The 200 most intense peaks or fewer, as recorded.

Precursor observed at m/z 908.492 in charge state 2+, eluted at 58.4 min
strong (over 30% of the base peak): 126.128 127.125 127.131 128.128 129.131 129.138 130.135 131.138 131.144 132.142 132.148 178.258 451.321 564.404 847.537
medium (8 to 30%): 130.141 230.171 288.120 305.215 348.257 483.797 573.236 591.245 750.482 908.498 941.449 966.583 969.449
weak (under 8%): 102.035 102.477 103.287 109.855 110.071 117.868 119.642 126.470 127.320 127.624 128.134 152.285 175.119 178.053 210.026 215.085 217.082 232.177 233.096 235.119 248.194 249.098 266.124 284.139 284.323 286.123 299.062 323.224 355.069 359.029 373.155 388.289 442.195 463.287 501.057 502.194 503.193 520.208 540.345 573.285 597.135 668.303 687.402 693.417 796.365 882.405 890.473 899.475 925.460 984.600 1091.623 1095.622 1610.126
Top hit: MTASEALQHPWLK(tmtpro)
Confidence in the match: 0.99
Calculated monoisotopic mass: 1814.9674 Da | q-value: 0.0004 | Protein's organism: Mus musculus | Neutral mass: 1814.969 Da
Peaks accounted for:
mz,ion
110.071,immonium H
126.128,reporter ion
127.125,reporter ion
127.131,reporter ion
128.128,reporter ion
128.134,reporter ion
129.131,reporter ion
129.138,reporter ion
130.135,reporter ion
130.141,reporter ion
131.138,reporter ion
131.144,reporter ion
132.142,reporter ion
132.148,reporter ion
215.085,b2-H2O
217.082,internal-SE
233.096,b2
235.119,internal-HP
266.124,internal-QH
284.139,internal-PW
286.123,b3-H2O
288.120,internal-ASE
305.215,intact tag
373.155,b4-H2O
451.321,y1
502.194,b5-H2O
520.208,b5
564.404,y2
573.236,b6-H2O
591.245,b6
750.482,y3
847.537,y4
908.498,parent++
941.449,a9
969.449,b9
984.600,y5
1095.622,y6-NH3

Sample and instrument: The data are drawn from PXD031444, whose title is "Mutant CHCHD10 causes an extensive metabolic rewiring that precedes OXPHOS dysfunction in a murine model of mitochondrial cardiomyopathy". Sample species: Mus musculus. Sample details: material: heart. Proteins were cut into peptides with trypsin. The spectra come from Orbitrap Fusion Lumos, and fragmentation was by HCD.